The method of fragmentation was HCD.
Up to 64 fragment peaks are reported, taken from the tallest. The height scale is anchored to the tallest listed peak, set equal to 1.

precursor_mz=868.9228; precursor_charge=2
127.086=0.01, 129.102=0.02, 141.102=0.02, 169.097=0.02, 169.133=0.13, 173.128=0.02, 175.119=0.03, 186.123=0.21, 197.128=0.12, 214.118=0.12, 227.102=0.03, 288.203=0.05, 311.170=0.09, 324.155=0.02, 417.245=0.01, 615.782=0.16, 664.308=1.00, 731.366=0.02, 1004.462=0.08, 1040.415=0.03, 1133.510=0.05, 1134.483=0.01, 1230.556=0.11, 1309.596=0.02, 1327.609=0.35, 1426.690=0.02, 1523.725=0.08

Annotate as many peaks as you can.
internal VP-CO 169.133, y1 175.119, a2 186.123, internal VP 197.128, b2 214.118, internal PE 227.102, y2 288.203, b3 311.170, internal PPE 324.155, y3 417.245, y11(2+) 615.782, y12(2+) 664.308, y6 731.366, y9 1004.462, y10 1133.510, y11 1230.556, y12-H2O 1309.596, y12 1327.609, y13 1426.690, y14 1523.725

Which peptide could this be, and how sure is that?
NVPVPPEGSEANEELR
Confidence in the match: confident, 99%
Other candidates: none

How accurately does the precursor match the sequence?
Calculated m/z 868.9261 implies an error of -3.8 ppm.